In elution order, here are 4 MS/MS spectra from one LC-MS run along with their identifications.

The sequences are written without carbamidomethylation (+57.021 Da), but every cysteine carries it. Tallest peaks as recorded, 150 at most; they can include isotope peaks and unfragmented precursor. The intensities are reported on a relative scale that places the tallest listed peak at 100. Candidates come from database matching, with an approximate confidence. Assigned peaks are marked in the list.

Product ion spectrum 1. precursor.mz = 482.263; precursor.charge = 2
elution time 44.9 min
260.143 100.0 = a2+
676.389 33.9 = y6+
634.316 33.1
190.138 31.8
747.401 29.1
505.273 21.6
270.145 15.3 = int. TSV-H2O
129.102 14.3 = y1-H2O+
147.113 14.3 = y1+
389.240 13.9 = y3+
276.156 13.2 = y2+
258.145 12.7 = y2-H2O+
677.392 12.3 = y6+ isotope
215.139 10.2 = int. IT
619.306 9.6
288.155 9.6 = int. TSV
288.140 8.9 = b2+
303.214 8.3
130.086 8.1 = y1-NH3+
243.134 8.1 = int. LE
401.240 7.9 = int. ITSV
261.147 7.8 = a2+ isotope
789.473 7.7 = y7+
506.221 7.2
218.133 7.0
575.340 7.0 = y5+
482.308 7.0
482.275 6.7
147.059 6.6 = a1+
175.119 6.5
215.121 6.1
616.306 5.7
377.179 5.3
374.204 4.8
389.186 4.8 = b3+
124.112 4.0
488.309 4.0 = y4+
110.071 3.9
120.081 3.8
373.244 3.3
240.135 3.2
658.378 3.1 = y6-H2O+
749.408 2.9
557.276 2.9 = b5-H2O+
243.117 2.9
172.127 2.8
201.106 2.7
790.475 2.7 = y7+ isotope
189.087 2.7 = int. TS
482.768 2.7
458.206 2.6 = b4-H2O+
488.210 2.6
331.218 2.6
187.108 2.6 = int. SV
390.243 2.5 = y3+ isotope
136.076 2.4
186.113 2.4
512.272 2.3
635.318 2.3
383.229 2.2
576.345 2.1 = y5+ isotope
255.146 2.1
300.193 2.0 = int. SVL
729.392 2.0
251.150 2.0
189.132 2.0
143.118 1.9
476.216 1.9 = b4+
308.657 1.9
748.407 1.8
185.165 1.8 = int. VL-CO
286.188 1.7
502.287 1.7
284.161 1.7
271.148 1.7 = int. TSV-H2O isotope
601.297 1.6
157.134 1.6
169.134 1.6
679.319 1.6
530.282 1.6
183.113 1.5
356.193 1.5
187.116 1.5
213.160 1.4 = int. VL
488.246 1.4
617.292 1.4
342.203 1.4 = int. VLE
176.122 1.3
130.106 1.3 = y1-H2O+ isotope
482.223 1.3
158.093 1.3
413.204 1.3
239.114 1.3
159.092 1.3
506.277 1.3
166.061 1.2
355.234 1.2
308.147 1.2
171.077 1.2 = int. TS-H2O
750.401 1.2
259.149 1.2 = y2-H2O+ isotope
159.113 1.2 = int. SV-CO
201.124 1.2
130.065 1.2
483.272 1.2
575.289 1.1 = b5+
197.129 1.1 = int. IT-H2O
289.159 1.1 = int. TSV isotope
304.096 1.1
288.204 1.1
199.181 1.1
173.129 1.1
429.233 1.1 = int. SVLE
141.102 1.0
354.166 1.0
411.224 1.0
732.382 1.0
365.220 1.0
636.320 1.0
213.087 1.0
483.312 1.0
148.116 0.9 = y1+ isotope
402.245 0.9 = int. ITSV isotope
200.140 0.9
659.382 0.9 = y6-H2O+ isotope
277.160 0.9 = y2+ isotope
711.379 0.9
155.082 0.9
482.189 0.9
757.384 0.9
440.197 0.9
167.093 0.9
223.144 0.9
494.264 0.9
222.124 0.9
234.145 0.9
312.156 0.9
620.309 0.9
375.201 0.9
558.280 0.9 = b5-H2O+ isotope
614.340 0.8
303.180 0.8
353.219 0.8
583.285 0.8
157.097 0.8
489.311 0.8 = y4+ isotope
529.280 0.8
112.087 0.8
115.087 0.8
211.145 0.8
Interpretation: [Carbamyl]-MITSVLEK [0.99]
Backbone bonds with an ion: 7 of 7

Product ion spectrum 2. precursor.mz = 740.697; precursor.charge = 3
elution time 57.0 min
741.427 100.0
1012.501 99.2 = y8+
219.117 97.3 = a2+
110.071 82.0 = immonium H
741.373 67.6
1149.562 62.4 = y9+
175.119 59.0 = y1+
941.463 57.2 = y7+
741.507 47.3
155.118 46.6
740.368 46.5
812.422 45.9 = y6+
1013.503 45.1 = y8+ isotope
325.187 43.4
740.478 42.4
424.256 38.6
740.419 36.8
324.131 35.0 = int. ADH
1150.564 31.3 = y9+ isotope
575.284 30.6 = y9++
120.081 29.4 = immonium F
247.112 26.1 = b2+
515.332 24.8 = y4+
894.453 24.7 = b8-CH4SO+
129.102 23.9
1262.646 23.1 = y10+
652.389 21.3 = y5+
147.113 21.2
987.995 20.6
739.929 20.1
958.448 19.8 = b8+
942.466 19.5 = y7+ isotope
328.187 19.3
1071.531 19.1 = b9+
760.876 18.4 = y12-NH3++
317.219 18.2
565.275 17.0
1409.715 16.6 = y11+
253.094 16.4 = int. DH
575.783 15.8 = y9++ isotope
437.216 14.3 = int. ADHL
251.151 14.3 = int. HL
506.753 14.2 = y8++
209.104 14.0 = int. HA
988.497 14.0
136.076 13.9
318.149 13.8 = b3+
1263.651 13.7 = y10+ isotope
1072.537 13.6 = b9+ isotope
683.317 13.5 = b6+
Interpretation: M[Oxidation]VADHLQFLHAECHNIIR [0.99]
Backbone bonds with an ion: 12 of 17

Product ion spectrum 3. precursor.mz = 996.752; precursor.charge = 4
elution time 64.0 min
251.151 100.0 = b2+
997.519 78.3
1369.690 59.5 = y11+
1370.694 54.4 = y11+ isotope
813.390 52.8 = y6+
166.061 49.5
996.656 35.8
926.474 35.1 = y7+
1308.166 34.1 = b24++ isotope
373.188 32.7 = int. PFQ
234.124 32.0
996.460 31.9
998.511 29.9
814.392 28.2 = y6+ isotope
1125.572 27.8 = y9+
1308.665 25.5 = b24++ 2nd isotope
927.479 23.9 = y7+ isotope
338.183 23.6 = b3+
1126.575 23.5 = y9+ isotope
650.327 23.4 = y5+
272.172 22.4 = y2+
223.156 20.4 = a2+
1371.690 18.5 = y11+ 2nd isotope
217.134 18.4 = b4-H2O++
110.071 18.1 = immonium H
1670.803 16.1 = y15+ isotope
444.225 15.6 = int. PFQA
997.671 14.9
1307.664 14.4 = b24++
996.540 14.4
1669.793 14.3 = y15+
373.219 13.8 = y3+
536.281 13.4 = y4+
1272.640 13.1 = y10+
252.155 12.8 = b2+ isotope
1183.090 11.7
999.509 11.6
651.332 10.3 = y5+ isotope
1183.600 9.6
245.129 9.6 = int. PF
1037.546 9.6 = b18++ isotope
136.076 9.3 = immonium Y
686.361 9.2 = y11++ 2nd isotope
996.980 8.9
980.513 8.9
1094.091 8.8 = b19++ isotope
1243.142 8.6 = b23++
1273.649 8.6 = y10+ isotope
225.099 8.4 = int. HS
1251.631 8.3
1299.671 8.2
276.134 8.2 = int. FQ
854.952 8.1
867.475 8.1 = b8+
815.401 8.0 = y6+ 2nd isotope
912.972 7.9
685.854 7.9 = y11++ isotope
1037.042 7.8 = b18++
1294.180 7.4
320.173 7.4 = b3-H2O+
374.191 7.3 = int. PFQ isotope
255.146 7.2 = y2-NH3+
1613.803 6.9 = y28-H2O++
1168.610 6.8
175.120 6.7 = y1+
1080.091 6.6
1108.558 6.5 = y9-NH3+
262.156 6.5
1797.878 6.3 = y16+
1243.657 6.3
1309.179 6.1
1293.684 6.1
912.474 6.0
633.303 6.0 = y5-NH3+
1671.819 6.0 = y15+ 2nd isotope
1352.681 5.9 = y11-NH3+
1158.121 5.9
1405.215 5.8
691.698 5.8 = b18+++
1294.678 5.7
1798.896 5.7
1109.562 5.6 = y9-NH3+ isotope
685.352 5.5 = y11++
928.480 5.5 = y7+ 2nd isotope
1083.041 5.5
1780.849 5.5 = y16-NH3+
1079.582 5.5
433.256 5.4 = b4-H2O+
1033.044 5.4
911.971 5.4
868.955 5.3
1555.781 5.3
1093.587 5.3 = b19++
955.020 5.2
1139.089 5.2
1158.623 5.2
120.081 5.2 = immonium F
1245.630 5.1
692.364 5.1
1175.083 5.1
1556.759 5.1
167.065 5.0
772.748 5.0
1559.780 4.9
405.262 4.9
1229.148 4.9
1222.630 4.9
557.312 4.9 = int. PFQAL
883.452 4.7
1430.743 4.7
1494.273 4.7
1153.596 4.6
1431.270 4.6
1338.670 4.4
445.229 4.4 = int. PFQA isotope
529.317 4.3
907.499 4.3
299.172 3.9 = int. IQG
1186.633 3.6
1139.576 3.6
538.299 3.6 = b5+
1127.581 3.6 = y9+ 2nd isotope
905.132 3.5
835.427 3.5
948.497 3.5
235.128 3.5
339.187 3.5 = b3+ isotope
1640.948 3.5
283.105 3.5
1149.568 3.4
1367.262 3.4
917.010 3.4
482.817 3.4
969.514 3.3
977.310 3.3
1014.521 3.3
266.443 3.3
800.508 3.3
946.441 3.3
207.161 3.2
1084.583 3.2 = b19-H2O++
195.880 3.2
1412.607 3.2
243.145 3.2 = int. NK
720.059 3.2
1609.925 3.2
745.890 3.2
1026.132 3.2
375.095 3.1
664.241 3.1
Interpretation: IHSLSSNKPQRPVFTHENIQGGGEPFQALYNYTPR isolated at M+1 [0.90]
Backbone bonds with an ion: 18 of 34

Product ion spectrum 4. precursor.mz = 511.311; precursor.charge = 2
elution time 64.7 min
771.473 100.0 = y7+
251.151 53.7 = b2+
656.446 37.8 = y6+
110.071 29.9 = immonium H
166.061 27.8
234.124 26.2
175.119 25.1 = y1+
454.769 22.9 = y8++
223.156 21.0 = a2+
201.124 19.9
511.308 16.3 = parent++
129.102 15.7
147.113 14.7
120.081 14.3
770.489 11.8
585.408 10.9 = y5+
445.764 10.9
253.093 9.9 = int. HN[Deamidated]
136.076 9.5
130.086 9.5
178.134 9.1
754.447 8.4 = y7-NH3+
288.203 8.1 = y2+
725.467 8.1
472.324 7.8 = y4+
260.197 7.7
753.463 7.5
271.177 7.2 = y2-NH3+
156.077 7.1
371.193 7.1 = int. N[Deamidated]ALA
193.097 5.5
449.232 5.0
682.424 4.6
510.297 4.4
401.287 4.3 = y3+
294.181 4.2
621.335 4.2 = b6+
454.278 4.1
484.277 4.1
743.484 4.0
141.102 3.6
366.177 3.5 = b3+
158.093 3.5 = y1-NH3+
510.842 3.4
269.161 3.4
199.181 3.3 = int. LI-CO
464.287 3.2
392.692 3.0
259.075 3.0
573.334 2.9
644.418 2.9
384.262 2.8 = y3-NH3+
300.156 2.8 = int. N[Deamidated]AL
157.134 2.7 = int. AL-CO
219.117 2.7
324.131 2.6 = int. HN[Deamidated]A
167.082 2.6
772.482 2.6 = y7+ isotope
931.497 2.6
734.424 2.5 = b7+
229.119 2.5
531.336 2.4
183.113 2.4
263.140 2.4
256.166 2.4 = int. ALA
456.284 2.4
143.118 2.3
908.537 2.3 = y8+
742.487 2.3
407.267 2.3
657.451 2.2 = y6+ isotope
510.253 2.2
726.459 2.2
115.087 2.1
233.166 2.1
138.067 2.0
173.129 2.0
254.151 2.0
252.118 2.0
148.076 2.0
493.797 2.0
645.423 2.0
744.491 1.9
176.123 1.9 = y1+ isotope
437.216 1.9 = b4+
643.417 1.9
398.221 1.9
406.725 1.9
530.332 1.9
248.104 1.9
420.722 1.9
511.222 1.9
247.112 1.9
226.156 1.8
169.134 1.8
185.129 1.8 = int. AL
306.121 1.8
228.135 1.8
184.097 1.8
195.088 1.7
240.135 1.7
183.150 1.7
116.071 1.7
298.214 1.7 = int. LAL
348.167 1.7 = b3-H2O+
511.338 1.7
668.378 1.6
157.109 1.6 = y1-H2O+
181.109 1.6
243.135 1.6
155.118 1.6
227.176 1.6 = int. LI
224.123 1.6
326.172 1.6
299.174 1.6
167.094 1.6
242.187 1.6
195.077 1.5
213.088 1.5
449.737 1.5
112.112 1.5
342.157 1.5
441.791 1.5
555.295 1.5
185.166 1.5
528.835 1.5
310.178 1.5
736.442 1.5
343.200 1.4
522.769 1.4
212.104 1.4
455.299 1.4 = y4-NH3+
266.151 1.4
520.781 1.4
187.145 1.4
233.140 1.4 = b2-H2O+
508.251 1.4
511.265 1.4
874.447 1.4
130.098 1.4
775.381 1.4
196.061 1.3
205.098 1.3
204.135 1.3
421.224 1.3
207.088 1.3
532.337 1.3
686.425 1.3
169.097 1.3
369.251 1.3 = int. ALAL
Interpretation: LHN[Deamidated]ALALIR [0.99]
Backbone bonds with an ion: 8 of 8

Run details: The sample analysed here came from Homo sapiens. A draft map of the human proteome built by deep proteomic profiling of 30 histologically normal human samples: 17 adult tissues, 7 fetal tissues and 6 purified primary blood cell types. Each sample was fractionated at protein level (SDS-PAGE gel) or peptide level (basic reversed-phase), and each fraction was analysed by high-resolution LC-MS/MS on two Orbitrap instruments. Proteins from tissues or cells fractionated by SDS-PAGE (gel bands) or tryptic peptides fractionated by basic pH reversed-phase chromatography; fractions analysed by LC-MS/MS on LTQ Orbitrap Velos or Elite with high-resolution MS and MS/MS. Conditions of this sample: clinical group: histologically normal; time: adult; material: liver; extract: SDS-PAGE gel protein fractionation; method: gel fractionation, LTQ Orbitrap Elite; fraction: 07. Proteins were subjected to digestion with trypsin. The technique used to fragment the peptides was HCD.